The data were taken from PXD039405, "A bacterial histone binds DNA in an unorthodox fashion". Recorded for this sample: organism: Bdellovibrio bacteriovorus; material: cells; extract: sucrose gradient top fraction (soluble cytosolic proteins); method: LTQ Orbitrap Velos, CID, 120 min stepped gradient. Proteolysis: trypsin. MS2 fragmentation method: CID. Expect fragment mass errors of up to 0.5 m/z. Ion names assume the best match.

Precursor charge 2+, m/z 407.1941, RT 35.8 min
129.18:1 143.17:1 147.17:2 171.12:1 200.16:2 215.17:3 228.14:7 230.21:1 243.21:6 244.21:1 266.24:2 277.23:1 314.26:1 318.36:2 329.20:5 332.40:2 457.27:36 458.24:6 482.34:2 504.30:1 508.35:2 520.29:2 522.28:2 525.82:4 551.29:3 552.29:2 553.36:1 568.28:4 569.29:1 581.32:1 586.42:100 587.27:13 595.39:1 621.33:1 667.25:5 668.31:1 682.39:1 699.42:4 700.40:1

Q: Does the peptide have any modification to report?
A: Yes, it bears oxidation on M6.

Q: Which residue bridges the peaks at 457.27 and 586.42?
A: They sit 129.15 apart, and that matches glutamate (E) (residue mass 129.04).

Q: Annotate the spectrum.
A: y1 (147.17), y3 (457.27), y4 (586.42), y5 (699.42), b3 (228.14), b6 (667.25), y4-H2O (568.28), a4 (329.20), y3 iso1 (458.24), y4 iso1 (587.27), b6 iso1 (668.31), y5 iso1 (700.40)

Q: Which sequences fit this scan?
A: GGIEYM(+15.99)K (prob. 99%)

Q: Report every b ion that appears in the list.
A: b3 and b6.

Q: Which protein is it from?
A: Deoxyhypusine synthase (AZI86_15660, A0A150WHQ8, Bdellovibrio bacteriovorus), residues 212 to 218; it is shared, with other genes numbering 2.

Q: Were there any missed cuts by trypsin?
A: Missed cleavages: none.

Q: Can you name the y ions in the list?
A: y1, y3, y4 and y5.